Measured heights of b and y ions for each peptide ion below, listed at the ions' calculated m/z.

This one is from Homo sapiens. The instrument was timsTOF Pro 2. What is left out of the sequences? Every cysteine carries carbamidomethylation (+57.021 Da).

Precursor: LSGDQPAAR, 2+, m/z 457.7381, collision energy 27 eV
[246.156,90] y2
[317.193,175] y3
[373.172,93] b4
[414.246,999] y4
[501.230,115] b5
[542.305,734] y5
[657.331,36] y6
[714.353,924] y7
[801.385,573] y8

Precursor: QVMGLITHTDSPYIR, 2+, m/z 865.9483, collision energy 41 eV
[228.134,154] b2
[359.175,676] b3
[416.196,338] b4
[529.280,384] b5
[548.319,215] y4
[635.351,768] y5
[642.364,169] b6
[743.412,154] b7
[750.378,538] y6
[851.426,799] y7
[880.471,538] b8
[988.485,676] y8
[1089.532,169] y9
[1202.616,999] y10

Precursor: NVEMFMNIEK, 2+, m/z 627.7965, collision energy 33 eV
[276.155,543] y2
[343.161,456] b3
[389.239,478] y3
[474.202,163] b4
[503.282,532] y4
[634.323,434] y5
[752.311,250] b6
[781.391,727] y6
[912.432,391] y7
[979.438,130] b8
[1041.474,999] y8
[1140.543,141] y9

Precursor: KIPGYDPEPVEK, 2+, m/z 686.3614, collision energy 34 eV
[242.186,659] b2
[472.277,939] y4
[601.319,500] y5
[674.351,500] b6
[698.372,919] y6
[813.399,200] y7
[1033.484,699] y9
[1096.567,999] b10
[1130.536,759] y10

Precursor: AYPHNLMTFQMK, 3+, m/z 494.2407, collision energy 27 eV
[583.262,166] b5
[623.807,982] y10++
[654.328,999] y5
[696.346,166] b6
[705.339,183] y11++
[785.368,400] y6
[1012.495,366] y8

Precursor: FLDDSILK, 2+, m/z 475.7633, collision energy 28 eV
[260.197,999] y2
[491.214,500] b4
[575.340,937] y5
[578.246,734] b5
[690.367,765] y6
[691.330,375] b6
[803.451,546] y7

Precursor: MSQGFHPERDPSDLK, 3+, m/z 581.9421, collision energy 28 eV
[219.080,343] b2
[260.197,539] y2
[375.224,172] y3
[404.160,180] b4
[415.722,554] y7++
[462.256,328] y4
[528.770,656] y9++
[559.309,546] y5
[593.259,500] b10++
[597.299,687] y10++
[670.833,546] y11++
[674.336,86] y6
[688.287,406] b6
[699.344,741] y12++
[742.815,632] b13++
[763.373,445] y13++
[785.340,421] b7
[799.357,468] b14++
[806.889,999] y14++
[830.437,195] y7
[1056.532,258] y9

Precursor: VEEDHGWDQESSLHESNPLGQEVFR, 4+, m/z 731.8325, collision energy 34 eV
[322.187,306] y2
[421.256,316] y3
[473.261,683] y8++
[548.720,500] b9++
[550.298,662] y4
[610.247,204] b5
[678.357,347] y5
[735.378,999] y6
[848.462,112] y7
[850.424,479] y15++
[853.348,408] b7
[914.945,285] y16++
[933.382,224] b16++
[990.404,652] b17++
[1123.983,428] b20++

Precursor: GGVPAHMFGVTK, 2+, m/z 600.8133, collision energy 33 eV
[214.119,695] b3
[248.160,796] y2
[311.171,188] b4
[404.250,999] y4
[519.267,319] b6
[551.319,333] y5
[650.308,724] b7
[682.359,145] y6
[819.418,912] y7
[854.398,449] b9
[890.455,319] y8
[953.466,159] b10
[987.508,478] y9

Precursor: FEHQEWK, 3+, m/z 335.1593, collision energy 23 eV
[333.192,999] y2
[364.180,571] y5++
[414.177,133] b3
[428.701,387] y6++
[462.235,459] y3
[542.236,520] b4
[590.293,347] y4

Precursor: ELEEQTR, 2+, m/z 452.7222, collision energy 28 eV
[243.134,95] b2
[276.167,119] y2
[372.177,125] b3
[404.225,466] y3
[533.268,856] y4
[662.310,999] y5
[775.394,117] y6